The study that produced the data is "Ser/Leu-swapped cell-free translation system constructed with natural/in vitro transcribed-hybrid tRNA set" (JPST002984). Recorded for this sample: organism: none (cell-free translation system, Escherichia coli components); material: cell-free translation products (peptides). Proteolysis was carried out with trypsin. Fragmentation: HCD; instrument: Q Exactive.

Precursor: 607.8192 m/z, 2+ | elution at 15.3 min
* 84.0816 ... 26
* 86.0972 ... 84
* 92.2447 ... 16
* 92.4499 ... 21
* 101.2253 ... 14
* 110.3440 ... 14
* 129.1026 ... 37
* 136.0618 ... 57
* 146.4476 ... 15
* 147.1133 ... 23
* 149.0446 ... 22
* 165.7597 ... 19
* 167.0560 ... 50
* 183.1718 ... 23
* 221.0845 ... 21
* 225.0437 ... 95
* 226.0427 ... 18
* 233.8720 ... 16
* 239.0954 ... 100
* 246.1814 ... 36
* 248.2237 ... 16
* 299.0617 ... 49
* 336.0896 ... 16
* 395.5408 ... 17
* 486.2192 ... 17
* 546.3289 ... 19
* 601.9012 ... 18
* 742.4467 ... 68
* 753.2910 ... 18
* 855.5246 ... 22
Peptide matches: {"DEDLPVGKDVK": "99%"}
Calculated monoisotopic mass: 1213.6190 Da | Precursor neutral mass: 1213.624 Da | Order not fixed by the main ion series: D1-D3, P5-V6, G7-D9
Peaks accounted for: 86.0972 [L/I immonium] | 742.4467 [y7] | 129.1026 [y1-18] | 246.1814 [y2] | 84.0816 [K-17 immonium] | 147.1133 [y1] | 855.5246 [y8] | 546.3289 [y5]